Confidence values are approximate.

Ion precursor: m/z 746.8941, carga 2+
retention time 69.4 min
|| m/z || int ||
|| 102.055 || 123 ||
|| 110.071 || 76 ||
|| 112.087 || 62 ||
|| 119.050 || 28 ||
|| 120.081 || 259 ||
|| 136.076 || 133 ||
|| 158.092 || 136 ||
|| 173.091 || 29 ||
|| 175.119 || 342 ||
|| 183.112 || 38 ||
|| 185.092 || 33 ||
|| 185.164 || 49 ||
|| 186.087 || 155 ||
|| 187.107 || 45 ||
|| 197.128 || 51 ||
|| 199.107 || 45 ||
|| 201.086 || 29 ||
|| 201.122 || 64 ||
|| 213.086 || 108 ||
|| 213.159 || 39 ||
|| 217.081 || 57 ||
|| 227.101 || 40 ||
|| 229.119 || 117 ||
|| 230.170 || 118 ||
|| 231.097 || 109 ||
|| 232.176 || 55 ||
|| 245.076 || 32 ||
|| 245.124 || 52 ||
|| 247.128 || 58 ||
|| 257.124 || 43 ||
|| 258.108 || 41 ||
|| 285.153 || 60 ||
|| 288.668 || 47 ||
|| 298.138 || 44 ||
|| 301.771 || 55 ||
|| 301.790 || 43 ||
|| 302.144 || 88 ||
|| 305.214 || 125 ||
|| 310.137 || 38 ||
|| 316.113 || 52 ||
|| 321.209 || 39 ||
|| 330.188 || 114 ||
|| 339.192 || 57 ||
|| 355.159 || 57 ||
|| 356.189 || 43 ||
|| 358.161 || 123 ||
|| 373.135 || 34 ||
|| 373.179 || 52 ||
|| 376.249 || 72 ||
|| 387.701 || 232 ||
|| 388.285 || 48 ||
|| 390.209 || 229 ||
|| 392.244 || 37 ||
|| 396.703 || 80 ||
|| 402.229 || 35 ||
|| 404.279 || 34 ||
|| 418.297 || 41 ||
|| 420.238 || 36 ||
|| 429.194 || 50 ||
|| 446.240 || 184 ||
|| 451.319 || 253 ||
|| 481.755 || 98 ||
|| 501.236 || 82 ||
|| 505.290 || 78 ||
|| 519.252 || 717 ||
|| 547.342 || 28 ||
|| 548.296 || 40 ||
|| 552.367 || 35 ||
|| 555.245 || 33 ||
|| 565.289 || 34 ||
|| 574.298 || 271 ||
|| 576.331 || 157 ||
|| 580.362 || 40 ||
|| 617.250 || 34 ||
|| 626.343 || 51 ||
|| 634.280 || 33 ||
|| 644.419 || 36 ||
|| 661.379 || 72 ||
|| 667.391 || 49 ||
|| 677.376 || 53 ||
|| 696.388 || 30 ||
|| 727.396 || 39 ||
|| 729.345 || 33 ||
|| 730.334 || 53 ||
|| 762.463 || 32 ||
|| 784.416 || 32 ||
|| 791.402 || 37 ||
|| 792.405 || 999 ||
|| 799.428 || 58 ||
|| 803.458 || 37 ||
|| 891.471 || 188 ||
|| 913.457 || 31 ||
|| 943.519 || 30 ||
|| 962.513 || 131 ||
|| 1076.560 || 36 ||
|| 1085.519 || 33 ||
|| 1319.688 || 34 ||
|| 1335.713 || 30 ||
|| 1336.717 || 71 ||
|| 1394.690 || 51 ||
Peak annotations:
y2+	247.128
b1+	376.249
b2+	505.290
b3+	576.331
b4+	677.376
b5+	792.405
b6+	891.471
b7+	962.513
b8+	1076.560
y2-H2O+	229.119
internal ANA	257.124
internal VAN	285.153
imm. E	102.055
whole tag	305.214
Candidates:
  [+304.2071]-AEATDVANAVLD - 99%
Molecular formula: C57[13C]7H106N14[15N]2O24; Precursor error: -0.3 ppm; Matched intensity: 25%; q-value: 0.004; Neutral mass: 1491.774 Da; Specificity: one end was not made by the enzyme; Residues whose order the peaks leave open: A9-V10, L11-D12

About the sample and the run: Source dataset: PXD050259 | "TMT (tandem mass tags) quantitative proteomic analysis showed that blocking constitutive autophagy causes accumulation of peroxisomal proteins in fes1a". Organism: Arabidopsis thaliana. Experimental condition: material: seedlings; medium: MS solid medium. The proteins were cleaved with trypsin. MS/MS on Q Exactive HF, fragmentation by HCD.